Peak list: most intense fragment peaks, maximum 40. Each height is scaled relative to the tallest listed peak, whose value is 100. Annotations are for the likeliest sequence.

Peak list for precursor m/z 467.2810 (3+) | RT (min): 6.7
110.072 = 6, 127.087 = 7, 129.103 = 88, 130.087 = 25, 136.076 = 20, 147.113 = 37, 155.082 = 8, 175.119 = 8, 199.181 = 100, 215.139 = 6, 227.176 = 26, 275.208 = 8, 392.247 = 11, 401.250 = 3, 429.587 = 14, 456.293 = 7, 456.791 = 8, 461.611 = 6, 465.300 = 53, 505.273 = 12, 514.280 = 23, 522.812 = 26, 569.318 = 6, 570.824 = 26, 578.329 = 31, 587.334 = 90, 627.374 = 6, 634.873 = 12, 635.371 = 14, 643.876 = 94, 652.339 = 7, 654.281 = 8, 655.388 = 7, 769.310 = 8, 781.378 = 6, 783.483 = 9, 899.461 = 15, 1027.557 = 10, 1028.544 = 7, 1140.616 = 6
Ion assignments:
y1 +K 147.11
y2 +K 275.21
y6++ 401.25
y7++ +K 465.30
y8++ +D 522.81
y9++ +E 587.33
y10++ +L 643.88
y10+++ 429.59
b2 +LL 227.18
y1-H2O 129.10
y1-NH3 130.09
y6-H2O 783.48
y6-H2O++ 392.25
y7-H2O++ 456.29
y9-H2O++ 578.33
y10-H2O++ 634.87
a2 199.18
precursor-NH3+++ 461.61
y10-H2O++ M+1 635.37
Proposed peptide: LLEDKREQLKK 99%
PTMs: none
Mass error: +1.2 ppm
Explained intensity: 76%
Protein: Polyamine-modulated factor 1-binding protein 1 (PMFBP1, Q8TBY8)
Protein positions: 615-625
Taxon: Homo sapiens
Measured neutral mass: 1398.821 Da
Order not shown by the fragments: R6-L9

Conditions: Organism(s): Homo sapiens. Sample conditions: material: ejaculated spermatozoa. enzyme=trypsin. Peptides were fragmented with HCD.